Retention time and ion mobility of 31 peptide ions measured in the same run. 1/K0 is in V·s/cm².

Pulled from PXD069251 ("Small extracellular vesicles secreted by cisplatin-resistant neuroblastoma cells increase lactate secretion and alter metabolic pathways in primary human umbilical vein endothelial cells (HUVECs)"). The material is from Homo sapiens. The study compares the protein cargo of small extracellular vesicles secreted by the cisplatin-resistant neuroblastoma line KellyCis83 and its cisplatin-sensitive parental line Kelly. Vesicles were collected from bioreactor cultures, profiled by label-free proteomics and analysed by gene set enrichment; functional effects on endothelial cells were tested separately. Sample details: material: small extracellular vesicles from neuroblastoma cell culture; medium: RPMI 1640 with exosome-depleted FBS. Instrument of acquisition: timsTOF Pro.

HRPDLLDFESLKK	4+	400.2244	25.7	0.730
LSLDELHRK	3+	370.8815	15.8	0.683
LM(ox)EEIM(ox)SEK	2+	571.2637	12.4	0.883
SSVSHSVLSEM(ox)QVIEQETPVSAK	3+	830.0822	30.2	0.921
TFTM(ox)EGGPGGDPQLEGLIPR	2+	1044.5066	40.5	1.168
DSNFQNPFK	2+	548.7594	27.7	0.847
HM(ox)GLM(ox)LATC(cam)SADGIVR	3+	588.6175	25.8	0.898
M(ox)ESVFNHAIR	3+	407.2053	17.5	0.763
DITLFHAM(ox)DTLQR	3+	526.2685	32.3	0.813
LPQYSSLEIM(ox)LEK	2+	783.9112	37.9	1.024
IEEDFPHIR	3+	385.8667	23.4	0.718
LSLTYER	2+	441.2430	20.9	0.791
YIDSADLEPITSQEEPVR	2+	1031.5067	34.7	1.152
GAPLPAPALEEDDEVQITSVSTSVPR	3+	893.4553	43.0	1.075
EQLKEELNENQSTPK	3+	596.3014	14.6	0.862
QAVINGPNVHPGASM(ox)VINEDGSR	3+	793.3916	23.6	0.919
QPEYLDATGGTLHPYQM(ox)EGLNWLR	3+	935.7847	42.2	1.013
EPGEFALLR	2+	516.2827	33.8	0.848
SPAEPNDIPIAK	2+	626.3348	22.1	0.910
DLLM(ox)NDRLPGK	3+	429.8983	22.6	0.693
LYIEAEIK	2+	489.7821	28.1	0.834
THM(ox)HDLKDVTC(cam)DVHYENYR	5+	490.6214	18.0	0.819
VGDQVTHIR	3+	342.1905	11.1	0.698
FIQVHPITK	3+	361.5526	19.8	0.745
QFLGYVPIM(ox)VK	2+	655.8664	40.4	0.941
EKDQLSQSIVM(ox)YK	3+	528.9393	21.5	0.780
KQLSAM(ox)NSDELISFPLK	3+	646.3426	36.4	0.837
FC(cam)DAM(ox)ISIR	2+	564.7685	25.0	0.876
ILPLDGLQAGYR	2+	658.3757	37.6	0.955
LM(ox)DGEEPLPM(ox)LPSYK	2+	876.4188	34.9	1.054
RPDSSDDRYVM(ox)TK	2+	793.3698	9.3	1.029